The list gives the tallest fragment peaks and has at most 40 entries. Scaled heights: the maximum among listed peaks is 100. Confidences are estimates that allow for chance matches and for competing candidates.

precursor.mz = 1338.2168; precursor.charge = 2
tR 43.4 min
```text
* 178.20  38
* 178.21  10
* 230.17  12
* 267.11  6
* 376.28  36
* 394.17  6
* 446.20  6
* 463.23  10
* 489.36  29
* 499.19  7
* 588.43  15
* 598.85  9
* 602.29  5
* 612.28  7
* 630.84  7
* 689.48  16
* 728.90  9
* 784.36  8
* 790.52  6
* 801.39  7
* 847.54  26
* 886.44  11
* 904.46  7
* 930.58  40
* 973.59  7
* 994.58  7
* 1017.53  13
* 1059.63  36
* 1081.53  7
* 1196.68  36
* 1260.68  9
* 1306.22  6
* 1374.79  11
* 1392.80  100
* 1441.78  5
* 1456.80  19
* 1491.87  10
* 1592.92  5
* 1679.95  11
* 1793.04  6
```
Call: TAIGSFNGALSTVPVHEM[Oxidation]GTTVIK[TMT6plex]
Confidence: 90%
Modified residues: oxidation on M18 and a TMT 6/10/11-plex tag on K24; Formula: C115[13C]4H196N29[15N]O37S; Monoisotopic mass: 2674.4203 Da; Precursor error: -0.5 ppm; Backbone bonds with an ion: 9 of 23; Stretches of unproven order: T1-V13, P14-V15, H16-E17
Fragment annotation:
```text
* 178.20  38 "none"
* 178.21  10 "none"
* 230.17  12 "tag ion"
* 267.11  6 "none"
* 376.28  36 "y_1"
* 394.17  6 "none"
* 446.20  6 "none"
* 463.23  10 "internal PVHE"
* 489.36  29 "y_2"
* 499.19  7 "none"
* 588.43  15 "y_3"
* 598.85  9 "none"
* 602.29  5 "none"
* 612.28  7 "none"
* 630.84  7 "none"
* 689.48  16 "y_4"
* 728.90  9 "none"
* 784.36  8 "none"
* 790.52  6 "y_5"
* 801.39  7 "b_9-H2O"
* 847.54  26 "y_6"
* 886.44  11 "none"
* 904.46  7 "none"
* 930.58  40 "y_7-CH4SO"
* 973.59  7 "none"
* 994.58  7 "y_7"
* 1017.53  13 "none"
* 1059.63  36 "y_8-CH4SO"
* 1081.53  7 "none"
* 1196.68  36 "y_9-CH4SO"
* 1260.68  9 "y_9"
* 1306.22  6 "precursor-CH4SO(2+)"
* 1374.79  11 "none"
* 1392.80  100 "y_11-CH4SO"
* 1441.78  5 "none"
* 1456.80  19 "y_11"
* 1491.87  10 "y_12-CH4SO"
* 1592.92  5 "y_13-CH4SO"
* 1679.95  11 "y_14-CH4SO"
* 1793.04  6 "y_15-CH4SO"
```

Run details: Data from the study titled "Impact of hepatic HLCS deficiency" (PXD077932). Sampled organism(s): Mus musculus. The digestion used trypsin. Instrument used: Orbitrap Fusion Lumos. Fragmentation used: HCD.